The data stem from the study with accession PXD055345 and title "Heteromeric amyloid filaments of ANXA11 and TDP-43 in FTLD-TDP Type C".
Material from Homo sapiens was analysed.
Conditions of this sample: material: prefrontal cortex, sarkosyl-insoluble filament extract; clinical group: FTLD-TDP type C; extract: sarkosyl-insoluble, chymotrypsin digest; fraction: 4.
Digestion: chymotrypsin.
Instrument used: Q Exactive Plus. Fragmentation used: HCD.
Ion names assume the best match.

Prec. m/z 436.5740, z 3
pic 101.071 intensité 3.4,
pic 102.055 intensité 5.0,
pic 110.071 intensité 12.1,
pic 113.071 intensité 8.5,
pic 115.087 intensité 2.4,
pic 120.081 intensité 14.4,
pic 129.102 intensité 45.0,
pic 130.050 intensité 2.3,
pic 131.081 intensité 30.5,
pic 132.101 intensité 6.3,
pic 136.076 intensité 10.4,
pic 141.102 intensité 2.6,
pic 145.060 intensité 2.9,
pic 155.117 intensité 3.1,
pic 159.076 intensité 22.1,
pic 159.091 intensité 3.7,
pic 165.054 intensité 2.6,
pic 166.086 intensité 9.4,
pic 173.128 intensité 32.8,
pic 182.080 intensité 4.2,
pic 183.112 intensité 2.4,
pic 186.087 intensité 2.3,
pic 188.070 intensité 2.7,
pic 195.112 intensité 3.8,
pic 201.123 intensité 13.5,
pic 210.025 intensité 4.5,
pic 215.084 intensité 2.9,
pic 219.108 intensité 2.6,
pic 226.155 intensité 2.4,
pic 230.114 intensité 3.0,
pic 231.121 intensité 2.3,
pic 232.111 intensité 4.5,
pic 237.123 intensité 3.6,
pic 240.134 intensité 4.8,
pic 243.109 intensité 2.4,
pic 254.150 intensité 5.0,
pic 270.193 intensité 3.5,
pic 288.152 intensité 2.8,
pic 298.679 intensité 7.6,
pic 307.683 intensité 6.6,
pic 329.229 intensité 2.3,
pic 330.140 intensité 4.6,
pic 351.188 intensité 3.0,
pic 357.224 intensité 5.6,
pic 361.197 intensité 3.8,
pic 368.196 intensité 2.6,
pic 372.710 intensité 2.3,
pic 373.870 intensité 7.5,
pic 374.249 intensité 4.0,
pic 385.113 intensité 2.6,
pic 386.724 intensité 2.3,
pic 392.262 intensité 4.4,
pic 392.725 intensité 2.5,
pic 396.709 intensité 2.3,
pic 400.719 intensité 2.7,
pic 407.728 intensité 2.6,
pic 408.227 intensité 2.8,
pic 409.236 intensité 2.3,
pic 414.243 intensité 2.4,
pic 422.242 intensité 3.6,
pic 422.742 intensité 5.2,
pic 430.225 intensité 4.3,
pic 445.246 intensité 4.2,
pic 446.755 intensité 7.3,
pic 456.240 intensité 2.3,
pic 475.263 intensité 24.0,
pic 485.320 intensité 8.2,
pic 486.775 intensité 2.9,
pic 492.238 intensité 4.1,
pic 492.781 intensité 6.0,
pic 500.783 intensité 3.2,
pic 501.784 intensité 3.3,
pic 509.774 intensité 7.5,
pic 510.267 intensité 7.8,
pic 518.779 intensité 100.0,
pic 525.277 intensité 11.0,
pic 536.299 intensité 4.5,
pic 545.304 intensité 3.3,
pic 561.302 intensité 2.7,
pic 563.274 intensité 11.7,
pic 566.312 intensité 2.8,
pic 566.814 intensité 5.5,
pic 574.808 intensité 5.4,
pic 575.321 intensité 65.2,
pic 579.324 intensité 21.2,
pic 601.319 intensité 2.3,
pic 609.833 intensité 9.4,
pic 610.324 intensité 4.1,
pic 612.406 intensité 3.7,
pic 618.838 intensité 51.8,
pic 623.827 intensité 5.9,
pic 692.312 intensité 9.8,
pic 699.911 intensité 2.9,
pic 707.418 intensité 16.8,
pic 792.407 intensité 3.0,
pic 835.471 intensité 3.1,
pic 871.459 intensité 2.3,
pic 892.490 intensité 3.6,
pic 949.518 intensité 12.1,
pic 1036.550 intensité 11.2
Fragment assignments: {"y1 +F": 166.086, "y2 +A": 237.123, "y5 +SRV": 579.324, "y6 +K": 707.418, "y7 +Q": 835.471, "y8 +G": 892.490, "y8^2": 446.755, "y9 +G": 949.518, "y9^2": 475.263, "y10 +S": 1036.550, "y10^2": 518.779, "y11^2 +L": 575.321, "y12^2 +S": 618.838, "b2 +AS": 159.076, "b11^2": 536.299, "y7-H2O^2": 409.236, "y10-H2O^2": 509.774, "y10-NH3^2": 510.267, "y11-H2O^2": 566.312, "y12-H2O^2": 609.833, "y12-NH3^2": 610.324, "b3-H2O": 254.150, "a2": 131.081, "int(SG)": 145.060, "int(SL-CO)": 173.128, "int(SL-H2O)": 183.112, "int(GQ)": 186.087, "int(SL)": 201.123, "int(GGQ)": 243.109, "int(SLS)": 288.152, "int(SGGQ)": 330.140, "int(SRVA)": 414.243, "imm. Q": 101.071, "imm. F": 120.081}
Possible identities: {"ASLSGGQKSRVAF": "near certain, 99%"}
Modifications: none | Chemical formula: C56H94N18O18 | Monoisotopic mass: 1306.6993 Da | Precursor error: +0.6 ppm | Share of listed intensity explained: 61% | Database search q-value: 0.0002 | Protein: ATP-binding cassette sub-family F member 3 (ABCF3, Q9NUQ8) | Location: 609-621 | Residues the ladder does not order: S9-V11